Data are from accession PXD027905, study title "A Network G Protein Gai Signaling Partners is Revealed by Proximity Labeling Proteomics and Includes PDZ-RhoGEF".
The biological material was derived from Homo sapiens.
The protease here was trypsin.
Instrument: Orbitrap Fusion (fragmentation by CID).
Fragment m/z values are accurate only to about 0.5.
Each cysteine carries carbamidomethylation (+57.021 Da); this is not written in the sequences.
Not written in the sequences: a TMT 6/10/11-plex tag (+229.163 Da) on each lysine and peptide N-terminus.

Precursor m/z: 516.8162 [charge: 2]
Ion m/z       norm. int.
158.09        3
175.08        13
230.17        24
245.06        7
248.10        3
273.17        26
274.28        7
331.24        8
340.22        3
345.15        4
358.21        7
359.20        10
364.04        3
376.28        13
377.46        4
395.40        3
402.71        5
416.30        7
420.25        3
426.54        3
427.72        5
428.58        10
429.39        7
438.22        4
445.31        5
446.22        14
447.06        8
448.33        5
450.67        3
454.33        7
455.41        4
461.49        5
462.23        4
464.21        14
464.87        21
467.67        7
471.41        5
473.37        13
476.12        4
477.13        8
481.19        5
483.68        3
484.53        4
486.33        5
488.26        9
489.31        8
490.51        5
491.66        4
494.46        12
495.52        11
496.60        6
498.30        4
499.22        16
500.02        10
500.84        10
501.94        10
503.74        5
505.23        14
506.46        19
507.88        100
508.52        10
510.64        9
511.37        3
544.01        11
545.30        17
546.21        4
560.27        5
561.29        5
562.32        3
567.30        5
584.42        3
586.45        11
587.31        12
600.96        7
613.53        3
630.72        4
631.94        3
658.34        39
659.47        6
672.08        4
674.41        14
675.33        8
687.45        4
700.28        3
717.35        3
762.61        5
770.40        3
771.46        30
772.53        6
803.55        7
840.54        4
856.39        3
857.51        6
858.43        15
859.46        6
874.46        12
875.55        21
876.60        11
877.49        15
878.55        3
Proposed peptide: ESVIISR
Estimated confidence: 99%
Mods: only the fixed ones
Monoisotopic mass: 1031.6178 Da
Backbone bonds with an ion: 6 of 6
Protein's organism: Homo sapiens
Order not fixed by the main ion series: none
Marked peaks: 175.08 y1 | 488.26 y4 | 587.31 y5 | 674.41 y6 | 359.20 b1 | 446.22 b2 | 545.30 b3 | 658.34 b4 | 771.46 b5 | 858.43 b6 | 158.09 y1-17 | 358.21 y3-17 | 840.54 b6-18 | 331.24 a1 | 507.88 parent-18^2 | 546.21 b3+i | 659.47 b4+i | 772.53 b5+i | 859.46 b6+i